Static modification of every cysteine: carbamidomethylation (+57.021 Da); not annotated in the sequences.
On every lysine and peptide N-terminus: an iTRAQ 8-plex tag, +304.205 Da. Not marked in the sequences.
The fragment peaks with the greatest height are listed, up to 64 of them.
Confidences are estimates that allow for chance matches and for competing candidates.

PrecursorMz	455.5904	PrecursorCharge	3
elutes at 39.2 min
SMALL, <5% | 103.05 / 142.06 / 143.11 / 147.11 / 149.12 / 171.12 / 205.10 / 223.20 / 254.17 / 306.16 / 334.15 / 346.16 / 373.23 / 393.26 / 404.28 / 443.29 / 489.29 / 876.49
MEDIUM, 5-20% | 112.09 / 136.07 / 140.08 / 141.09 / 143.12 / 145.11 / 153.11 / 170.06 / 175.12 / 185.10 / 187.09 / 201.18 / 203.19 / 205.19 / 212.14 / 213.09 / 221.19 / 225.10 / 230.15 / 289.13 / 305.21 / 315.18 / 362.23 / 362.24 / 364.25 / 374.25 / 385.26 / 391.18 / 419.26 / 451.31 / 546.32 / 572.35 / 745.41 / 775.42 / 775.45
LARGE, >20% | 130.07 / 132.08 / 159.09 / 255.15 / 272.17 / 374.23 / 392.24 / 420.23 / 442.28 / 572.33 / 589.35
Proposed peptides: {"SPTWFGIPR": 0.99}
Bond coverage: 8 of 8
Precursor neutral mass: 1363.749 Da
Peak assignments: y_1 at 175.12 | y_2 at 272.17 | y_3 at 385.26 | y_4 at 442.28 | y_5 at 589.35 | y_6 at 775.42 | b_1 at 392.24 | b_2 at 489.29 | y_2-NH3 at 255.15 | b_3-H2O at 572.33 | a_1 at 364.25 | int FG at 205.10 | int WF-CO at 306.16 | int WF at 334.15 | W immonium at 159.09

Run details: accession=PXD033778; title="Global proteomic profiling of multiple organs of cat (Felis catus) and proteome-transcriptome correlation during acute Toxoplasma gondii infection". Origin (species): Felis catus. Conditions of this sample: time: 7 days post-infection. Protease used: trypsin. Note that the instrument was TripleTOF 5600.